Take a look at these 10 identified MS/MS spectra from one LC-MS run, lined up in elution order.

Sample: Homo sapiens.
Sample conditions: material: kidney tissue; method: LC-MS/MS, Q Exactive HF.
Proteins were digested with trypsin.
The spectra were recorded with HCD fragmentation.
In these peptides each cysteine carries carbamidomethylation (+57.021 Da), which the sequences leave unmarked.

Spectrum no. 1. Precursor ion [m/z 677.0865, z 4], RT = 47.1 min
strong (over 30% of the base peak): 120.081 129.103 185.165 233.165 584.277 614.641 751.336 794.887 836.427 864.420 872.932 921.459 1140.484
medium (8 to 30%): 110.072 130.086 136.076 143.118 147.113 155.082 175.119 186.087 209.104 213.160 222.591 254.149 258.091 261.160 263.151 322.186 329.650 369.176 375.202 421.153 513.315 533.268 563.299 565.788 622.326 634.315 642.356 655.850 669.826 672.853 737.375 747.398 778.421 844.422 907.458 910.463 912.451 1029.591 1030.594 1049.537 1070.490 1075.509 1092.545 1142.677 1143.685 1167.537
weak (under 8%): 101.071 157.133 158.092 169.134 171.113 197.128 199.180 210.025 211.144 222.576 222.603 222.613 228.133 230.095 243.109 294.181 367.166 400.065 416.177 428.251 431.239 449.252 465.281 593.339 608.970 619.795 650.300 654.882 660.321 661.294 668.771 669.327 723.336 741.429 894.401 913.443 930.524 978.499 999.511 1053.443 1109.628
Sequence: RFESSSGLPGVDETLSQGQSQRPSR 90%
Modified residues: none
Formula: C111H181N37O42
Explained intensity: 41%
From protein: Tyrosine-protein phosphatase non-receptor type 13 (PTPN13, Q12923)
Location: 439-463
Fragment assignments:
175.119: y1
322.186: y5^2
565.788: y10^2
622.326: y11^2
672.853: y12^2
737.375: y13^2
794.887: y14^2
844.422: y15^2
872.932: y16^2
921.459: y17^2
614.641: y17^3
751.336: b7
864.420: b8
158.092: y1-NH3
912.451: y17-H2O^2
367.166: b7-H2O^2
723.336: b14-NH3^2
836.427: a8
254.149: internal PGV
369.176: internal PGVD
101.071: imm Q
120.081: imm F

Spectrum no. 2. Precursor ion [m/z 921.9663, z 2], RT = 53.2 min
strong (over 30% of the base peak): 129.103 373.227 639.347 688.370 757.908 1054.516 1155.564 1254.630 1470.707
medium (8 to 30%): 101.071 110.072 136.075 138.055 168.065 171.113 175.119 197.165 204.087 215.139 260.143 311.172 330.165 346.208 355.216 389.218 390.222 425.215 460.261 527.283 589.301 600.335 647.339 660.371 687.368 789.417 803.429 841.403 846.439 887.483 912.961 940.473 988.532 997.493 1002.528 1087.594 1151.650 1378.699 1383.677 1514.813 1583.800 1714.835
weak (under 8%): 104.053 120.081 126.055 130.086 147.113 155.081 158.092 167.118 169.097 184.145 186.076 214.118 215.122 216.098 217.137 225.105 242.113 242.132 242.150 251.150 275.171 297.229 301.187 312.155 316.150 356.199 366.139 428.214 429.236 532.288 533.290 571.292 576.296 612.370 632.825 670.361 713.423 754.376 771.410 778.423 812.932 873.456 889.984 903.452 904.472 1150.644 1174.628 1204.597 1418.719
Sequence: KMISEVTGGVSDTISYR 99%
Modified residues: none
Formula: C78H131N21O28S
Explained intensity: 60%
From protein: Allograft inflammatory factor 1-like (AIF1L, Q9BQI0)
Location: 90-106
Fragment assignments:
175.119: y1
425.215: y3
639.347: y5
754.376: y6
841.403: y7
940.473: y8
997.493: y9
1054.516: y10
1155.564: y11
1254.630: y12
1383.677: y13
1470.707: y14
1583.800: y15
1714.835: y16
260.143: b2
373.227: b3
460.261: b4
589.301: b5
688.370: b6
789.417: b7
846.439: b8
903.452: b9
1002.528: b10
1204.597: b12
1418.719: b14
158.092: y1-NH3
242.132: b2-H2O
355.216: b3-H2O
356.199: b3-NH3
571.292: b5-H2O
670.361: b6-H2O
771.410: b7-H2O
660.371: a6
912.961: p-H2O^2
214.118: internal GGV
215.139: internal TI
216.098: internal TGG
312.155: internal ISE-H2O
316.150: internal SEV
330.165: internal ISE
429.236: internal ISEV
104.053: imm M
136.075: imm Y

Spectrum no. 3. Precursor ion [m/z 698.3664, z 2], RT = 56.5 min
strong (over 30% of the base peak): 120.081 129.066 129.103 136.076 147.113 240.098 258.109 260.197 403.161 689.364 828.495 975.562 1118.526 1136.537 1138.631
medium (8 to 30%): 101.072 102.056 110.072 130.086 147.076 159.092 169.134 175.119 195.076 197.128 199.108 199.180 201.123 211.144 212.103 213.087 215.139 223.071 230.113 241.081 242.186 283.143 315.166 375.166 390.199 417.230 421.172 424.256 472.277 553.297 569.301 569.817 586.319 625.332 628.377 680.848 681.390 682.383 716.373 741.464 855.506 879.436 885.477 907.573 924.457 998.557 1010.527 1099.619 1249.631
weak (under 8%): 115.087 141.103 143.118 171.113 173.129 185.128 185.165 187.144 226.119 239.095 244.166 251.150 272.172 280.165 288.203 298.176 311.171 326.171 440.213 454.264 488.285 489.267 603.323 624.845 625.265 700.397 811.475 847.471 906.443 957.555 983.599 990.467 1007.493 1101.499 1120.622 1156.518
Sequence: EQYFSLRPDLK 99%
Modified residues: none
Formula: C64H98N16O19
Explained intensity: 64%
From protein: Polypeptide N-acetylgalactosaminyltransferase 11 (GALNT11, Q8NCW6)
Location: 412-422
Fragment assignments:
147.113: y1
260.197: y2
472.277: y4
628.377: y5
741.464: y6
828.495: y7
975.562: y8
488.285: y8^2
1138.631: y9
569.817: y9^2
258.109: b2
421.172: b3
924.457: b7
1136.537: b9
1249.631: b10
129.103: y1-H2O
130.086: y1-NH3
242.186: y2-H2O
454.264: y4-H2O
811.475: y7-NH3
957.555: y8-H2O
1120.622: y9-H2O
624.845: y10-H2O^2
625.332: y10-NH3^2
240.098: b2-H2O
241.081: b2-NH3
403.161: b3-H2O
906.443: b7-H2O
1118.526: b9-H2O
102.056: a1
230.113: a2
689.364: p-H2O^2
173.129: internal SL-CO
201.123: internal SL
213.087: internal PD
326.171: internal PDL
101.072: imm Q
120.081: imm F
136.076: imm Y

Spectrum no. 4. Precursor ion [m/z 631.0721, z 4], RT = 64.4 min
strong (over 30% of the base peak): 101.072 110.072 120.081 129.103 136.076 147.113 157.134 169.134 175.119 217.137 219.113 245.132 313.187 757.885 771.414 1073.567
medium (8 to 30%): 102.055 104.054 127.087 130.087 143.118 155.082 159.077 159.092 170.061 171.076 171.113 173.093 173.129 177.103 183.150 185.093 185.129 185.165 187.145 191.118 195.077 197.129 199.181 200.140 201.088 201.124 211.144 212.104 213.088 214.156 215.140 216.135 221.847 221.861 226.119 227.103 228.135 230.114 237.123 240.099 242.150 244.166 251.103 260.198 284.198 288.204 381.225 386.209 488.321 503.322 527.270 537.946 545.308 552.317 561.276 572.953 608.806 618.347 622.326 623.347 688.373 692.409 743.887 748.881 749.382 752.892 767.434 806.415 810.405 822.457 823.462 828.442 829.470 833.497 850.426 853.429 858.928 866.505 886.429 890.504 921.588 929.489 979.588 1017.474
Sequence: AIQLTYNPDESSKPNMIDAATLK via the M+1 peak 90%
Modified residues: none
Formula: C109H178N28O38S
Explained intensity: 31%
From protein: Fibrinogen gamma chain (FGG, P02679)
Location: 89-111
Fragment assignments:
147.113: y1
260.198: y2
503.322: y5
618.347: y6
1073.567: y10
688.373: y13^2
752.892: y14^2
810.405: y15^2
858.928: y16^2
572.953: y16^3
185.129: b2
313.187: b3
129.103: y1-H2O
130.087: y1-NH3
743.887: y14-H2O^2
850.426: y16-NH3^2
886.429: b16-H2O^2
157.134: a2
101.072: imm Q
102.055: imm E
104.054: imm M
136.076: imm Y

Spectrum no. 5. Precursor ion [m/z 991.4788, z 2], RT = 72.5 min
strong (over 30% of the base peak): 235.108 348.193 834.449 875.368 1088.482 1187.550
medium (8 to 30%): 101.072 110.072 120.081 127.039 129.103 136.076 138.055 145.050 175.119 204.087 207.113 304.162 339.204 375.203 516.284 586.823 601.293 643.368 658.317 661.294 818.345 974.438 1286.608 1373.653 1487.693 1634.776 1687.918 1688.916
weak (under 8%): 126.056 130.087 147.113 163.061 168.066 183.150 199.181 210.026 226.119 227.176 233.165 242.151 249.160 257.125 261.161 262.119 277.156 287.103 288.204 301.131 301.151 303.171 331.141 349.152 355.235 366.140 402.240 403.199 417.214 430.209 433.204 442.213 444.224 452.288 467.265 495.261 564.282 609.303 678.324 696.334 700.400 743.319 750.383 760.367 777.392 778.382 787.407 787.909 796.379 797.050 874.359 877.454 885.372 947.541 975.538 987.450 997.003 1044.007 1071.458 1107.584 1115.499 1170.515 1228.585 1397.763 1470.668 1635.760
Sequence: AYLFNSVVNVGCGPAEER 99%
Modified residues: only the fixed ones
Formula: C86H132N24O28S
Explained intensity: 63%
Fragment assignments:
175.119: y1
304.162: y2
433.204: y3
601.293: y5
658.317: y6
818.345: y7
875.368: y8
974.438: y9
1088.482: y10
1187.550: y11
1286.608: y12
1373.653: y13
1487.693: y14
235.108: b2
348.193: b3
495.261: b4
609.303: b5
696.334: b6
1107.584: b10
1071.458: y10-NH3
1170.515: y11-NH3
1470.668: y14-NH3
678.324: b6-H2O
777.392: b7-H2O
778.382: b7-NH3
877.454: b8-NH3
207.113: a2
467.265: a4
226.119: internal GPA
233.165: internal LF-CO
249.160: internal YL-CO
261.161: internal LF
262.119: internal FN
277.156: internal YL
301.151: internal NSV
331.141: internal FNS-H2O
349.152: internal FNS
375.203: internal LFN
120.081: imm F
136.076: imm Y

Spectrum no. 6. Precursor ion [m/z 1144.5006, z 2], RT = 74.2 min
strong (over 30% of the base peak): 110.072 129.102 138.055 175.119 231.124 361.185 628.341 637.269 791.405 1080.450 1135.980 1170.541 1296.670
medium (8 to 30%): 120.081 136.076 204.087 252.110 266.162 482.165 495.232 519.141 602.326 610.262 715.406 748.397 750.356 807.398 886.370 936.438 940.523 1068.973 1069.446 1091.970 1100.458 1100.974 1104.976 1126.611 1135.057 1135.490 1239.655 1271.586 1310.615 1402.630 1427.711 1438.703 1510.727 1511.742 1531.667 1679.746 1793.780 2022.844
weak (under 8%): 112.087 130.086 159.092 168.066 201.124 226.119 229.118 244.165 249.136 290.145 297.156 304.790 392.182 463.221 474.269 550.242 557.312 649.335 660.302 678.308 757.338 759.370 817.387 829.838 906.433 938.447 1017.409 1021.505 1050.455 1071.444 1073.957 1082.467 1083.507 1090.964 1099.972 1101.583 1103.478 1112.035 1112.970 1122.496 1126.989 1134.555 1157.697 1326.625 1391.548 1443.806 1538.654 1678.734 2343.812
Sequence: KHNDDFEMTSFWLSNTCR 99%
Modified residues: only the fixed ones
Formula: C98H142N28O32S2
Explained intensity: 41%
From protein: Unconventional myosin-Vb (MYO5B, Q9ULV0)
Location: 1538-1555
Fragment assignments:
175.119: y1
550.242: y4
637.269: y5
750.356: y6
936.438: y7
1083.507: y8
1170.541: y9
1271.586: y10
1402.630: y11
1531.667: y12
1678.734: y13
1793.780: y14
2022.844: y16
1080.450: y17^2
266.162: b2
495.232: b4
610.262: b5
757.338: b6
886.370: b7
1017.409: b8
1538.654: b12
1071.444: y17-H2O^2
249.136: b2-NH3
1100.458: b9-H2O
1135.490: p-H2O^2
1135.980: p-NH3^2
482.165: internal HNDD
110.072: imm H
112.087: imm R-NH3
120.081: imm F
159.092: imm W

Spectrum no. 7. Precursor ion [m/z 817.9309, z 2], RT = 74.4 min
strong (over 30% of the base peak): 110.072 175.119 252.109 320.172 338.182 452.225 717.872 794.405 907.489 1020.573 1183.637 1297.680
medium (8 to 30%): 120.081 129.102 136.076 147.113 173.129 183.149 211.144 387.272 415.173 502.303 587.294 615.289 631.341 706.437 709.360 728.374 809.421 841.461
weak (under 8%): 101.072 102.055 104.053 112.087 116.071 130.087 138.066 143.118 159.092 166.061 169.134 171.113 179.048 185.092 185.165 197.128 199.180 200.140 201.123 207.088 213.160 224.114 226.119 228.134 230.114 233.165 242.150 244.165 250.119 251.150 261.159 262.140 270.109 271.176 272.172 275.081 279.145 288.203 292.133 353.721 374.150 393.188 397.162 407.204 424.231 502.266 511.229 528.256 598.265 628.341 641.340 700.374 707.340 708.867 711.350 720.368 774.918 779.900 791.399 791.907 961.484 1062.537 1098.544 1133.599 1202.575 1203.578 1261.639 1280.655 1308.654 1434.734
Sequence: SLHNYLLYEDVLR 99%
Modified residues: none
Formula: C75H115N19O22
Explained intensity: 75%
From protein: Ankyrin repeat and SOCS box protein 3 (ASB3, Q9Y575)
Location: 493-505
Fragment assignments:
175.119: y1
288.203: y2
387.272: y3
502.303: y4
631.341: y5
794.405: y6
907.489: y7
1020.573: y8
1183.637: y9
1297.680: y10
1434.734: y11
717.872: y11^2
201.123: b2
338.182: b3
452.225: b4
615.289: b5
728.374: b6
841.461: b7
271.176: y2-NH3
1280.655: y10-NH3
708.867: y11-H2O^2
709.360: y11-NH3^2
320.172: b3-H2O
598.265: b5-NH3
711.350: b6-NH3
173.129: a2
424.231: a4
587.294: a5
700.374: a6
809.421: p-NH3^2
185.165: internal VL-CO
213.160: internal VL
224.114: internal HN-CO
251.150: internal LH
252.109: internal HN
415.173: internal HNY
528.256: internal LHNY
102.055: imm E
110.072: imm H
112.087: imm R-NH3
136.076: imm Y

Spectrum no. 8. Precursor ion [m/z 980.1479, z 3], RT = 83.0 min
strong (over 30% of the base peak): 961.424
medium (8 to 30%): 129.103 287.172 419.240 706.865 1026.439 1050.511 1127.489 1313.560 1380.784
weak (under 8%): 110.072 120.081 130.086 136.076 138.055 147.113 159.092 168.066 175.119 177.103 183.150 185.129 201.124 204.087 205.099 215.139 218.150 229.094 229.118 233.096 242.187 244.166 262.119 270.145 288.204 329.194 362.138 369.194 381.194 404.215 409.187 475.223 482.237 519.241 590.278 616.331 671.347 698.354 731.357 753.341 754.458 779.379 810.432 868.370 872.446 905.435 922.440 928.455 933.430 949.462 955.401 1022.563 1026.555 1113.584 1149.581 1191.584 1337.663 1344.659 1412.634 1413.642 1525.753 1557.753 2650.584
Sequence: TMELKPLNVSNNALVWTASDYADGEAK via the M+1 peak 90%
Modified residues: none
Formula: C128H201N33O44S
Explained intensity: 33%
From protein: E3 SUMO-protein ligase RanBP2 (RANBP2, P49792)
Location: 2990-3016
Fragment assignments:
147.113: y1
218.150: y2
404.215: y4
519.241: y5
590.278: y6
753.341: y7
868.370: y8
955.401: y9
1026.439: y10
1127.489: y11
1313.560: y12
1412.634: y13
233.096: b2
362.138: b3
475.223: b4
671.347: b12^2
706.865: b13^2
129.103: y1-H2O
130.086: y1-NH3
201.124: y2-NH3
1344.659: y25-NH3^2
698.354: b13-NH3^2
205.099: a2
136.076: imm Y
159.092: imm W
1413.642: y13 M+1

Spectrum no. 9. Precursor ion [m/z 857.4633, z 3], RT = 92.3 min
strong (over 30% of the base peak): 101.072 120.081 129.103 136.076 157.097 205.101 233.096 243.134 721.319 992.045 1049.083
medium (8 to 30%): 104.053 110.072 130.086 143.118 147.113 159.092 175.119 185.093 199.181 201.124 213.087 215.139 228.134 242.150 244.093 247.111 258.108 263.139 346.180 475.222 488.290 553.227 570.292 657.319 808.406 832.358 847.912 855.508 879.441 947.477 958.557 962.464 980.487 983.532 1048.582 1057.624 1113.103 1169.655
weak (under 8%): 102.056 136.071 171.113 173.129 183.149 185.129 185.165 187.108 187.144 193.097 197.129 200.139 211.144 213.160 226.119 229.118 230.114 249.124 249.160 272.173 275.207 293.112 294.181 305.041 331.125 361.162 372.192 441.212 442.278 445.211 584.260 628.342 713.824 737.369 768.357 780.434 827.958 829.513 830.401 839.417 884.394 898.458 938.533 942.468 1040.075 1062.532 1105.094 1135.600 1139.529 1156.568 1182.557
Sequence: TMLELPDQTKENLVEALQELKK 90%
Modified residues: none
Formula: C112H192N28O38S
Explained intensity: 36%
From protein: Transcription elongation factor A N-terminal and central domain-containing protein 2 (TCEANC2, Q96MN5)
Location: 47-68
Fragment assignments:
147.113: y1
275.207: y2
829.513: y7
958.557: y8
1057.624: y9
992.045: y17^2
1048.582: y18^2
1113.103: y19^2
1169.655: y20^2
233.096: b2
346.180: b3
475.222: b4
129.103: y1-H2O
130.086: y1-NH3
983.532: y17-NH3^2
1040.075: y18-NH3^2
570.292: b5-H2O
205.101: a2
101.072: imm Q
102.056: imm E
104.053: imm M
1049.083: y18^2 M+1

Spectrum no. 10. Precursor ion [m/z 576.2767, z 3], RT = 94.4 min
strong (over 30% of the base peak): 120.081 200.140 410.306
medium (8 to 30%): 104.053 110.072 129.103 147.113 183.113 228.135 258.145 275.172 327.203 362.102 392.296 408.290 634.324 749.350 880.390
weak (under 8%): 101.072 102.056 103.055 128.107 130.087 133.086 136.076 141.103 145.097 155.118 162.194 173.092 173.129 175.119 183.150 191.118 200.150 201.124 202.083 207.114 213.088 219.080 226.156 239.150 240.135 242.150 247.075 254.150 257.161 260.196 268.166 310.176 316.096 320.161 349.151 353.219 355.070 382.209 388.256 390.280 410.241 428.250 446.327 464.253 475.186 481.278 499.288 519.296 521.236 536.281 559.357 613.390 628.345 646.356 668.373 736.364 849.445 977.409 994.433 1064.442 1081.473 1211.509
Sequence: NLVTAFSNMDDMLQK 99%
Modified residues: none
Formula: C73H119N19O25S2
Explained intensity: 60%
From protein: Collagen alpha-1(XV) chain (COL15A1, P39059)
Location: 1133-1147
Fragment assignments:
147.113: y1
275.172: y2
388.256: y3
519.296: y4
634.324: y5
749.350: y6
880.390: y7
994.433: y8
1081.473: y9
228.135: b2
327.203: b3
428.250: b4
499.288: b5
646.356: b6
129.103: y1-H2O
130.087: y1-NH3
257.161: y2-H2O
258.145: y2-NH3
977.409: y8-NH3
1064.442: y9-NH3
1211.509: y10-NH3
310.176: b3-NH3
410.241: b4-H2O
481.278: b5-H2O
628.345: b6-H2O
200.140: a2
145.097: internal TA-CO
173.092: internal TA
173.129: internal VT-CO
183.113: internal VT-H2O
201.124: internal VT
202.083: internal SN
219.080: internal MD-CO
242.150: internal LQ
247.075: internal MD
320.161: internal TAF
349.151: internal FSN
362.102: internal MDD
475.186: internal DDML
101.072: imm Q
104.053: imm M
120.081: imm F